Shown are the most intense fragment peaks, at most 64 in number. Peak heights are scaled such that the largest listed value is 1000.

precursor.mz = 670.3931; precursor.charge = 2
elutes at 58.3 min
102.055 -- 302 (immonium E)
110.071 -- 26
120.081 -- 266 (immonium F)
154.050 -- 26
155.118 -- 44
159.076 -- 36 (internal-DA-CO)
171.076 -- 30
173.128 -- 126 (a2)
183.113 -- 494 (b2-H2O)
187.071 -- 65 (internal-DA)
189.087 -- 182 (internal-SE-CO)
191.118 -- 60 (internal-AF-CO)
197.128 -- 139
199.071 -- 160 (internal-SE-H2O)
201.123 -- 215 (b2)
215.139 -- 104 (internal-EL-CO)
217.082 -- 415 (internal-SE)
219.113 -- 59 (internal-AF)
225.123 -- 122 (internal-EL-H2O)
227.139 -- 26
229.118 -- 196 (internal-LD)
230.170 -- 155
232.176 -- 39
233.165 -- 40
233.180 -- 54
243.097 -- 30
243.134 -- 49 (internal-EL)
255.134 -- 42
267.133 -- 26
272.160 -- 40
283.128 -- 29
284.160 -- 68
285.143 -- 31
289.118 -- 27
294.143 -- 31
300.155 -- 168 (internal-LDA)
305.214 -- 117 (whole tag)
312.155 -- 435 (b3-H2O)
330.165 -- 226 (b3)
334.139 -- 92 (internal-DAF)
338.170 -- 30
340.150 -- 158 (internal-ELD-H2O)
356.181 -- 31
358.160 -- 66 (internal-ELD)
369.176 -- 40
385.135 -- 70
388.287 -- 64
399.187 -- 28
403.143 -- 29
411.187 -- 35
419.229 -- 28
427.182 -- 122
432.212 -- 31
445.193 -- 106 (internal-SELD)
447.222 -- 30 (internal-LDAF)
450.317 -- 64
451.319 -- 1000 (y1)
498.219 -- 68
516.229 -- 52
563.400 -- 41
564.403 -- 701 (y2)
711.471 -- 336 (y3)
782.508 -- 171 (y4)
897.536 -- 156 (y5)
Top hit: ISELDAFLK[+304.2071] (0.99)
Mods: a TMTpro tag on K9
Calculated monoisotopic mass: 1338.7720 Da
Precursor mass error: -0.2 ppm
Explained intensity: 80%
Cleavages seen: 7 of 8
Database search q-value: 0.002
Source protein: Proteasome activator complex subunit 1 (PSME1, Q06323)
Residues: 37-45
Precursor neutral mass: 1338.772 Da

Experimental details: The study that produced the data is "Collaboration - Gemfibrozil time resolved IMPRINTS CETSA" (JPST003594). Taxonomy: Homo sapiens. Conditions of this sample: strain: PC3; fraction: 8. Protease used: trypsin. Setup: Q Exactive, HCD.